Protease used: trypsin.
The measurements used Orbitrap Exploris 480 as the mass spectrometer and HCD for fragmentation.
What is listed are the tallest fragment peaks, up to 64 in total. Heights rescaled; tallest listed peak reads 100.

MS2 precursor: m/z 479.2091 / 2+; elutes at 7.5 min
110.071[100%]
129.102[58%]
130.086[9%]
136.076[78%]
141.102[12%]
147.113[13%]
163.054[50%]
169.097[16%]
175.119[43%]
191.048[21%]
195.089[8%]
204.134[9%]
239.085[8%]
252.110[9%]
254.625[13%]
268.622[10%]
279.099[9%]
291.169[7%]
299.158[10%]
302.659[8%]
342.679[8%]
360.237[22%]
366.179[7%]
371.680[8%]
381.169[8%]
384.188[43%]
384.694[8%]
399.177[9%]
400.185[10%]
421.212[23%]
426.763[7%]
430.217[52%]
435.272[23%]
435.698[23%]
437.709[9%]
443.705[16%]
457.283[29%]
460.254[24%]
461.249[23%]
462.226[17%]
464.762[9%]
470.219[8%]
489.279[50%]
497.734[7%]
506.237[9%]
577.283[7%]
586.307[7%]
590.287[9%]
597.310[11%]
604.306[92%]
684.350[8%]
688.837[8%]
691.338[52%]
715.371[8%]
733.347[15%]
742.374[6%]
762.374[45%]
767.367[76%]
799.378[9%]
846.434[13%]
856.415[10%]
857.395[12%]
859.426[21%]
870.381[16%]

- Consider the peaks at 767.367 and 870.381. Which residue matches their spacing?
  Measured gap 103.014 versus residue mass 103.009: a match to cysteine (C).

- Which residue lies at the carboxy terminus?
  It is arginine (R).

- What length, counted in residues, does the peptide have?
  8 amino acid residues.

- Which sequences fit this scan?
  SCYDEGKR
Match confidence: very strong
Also possible: none

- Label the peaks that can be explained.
  604.31 (y5), 136.08 (imm(Y)), 767.37 (y6), 163.05 (a2), 489.28 (y4), 384.19 (y6^2), 175.12 (y1), 435.70 (y7^2), 360.24 (y3), 191.05 (b2), 870.38 (y7), 302.66 (y5^2)
Apparently also in the isolation window: VPATETQGR, charge 2, m/z 479.75; its peaks: 461.25 (y4), 590.29 (y5), 691.34 (y6), 762.37 (y7), 859.43 (y8)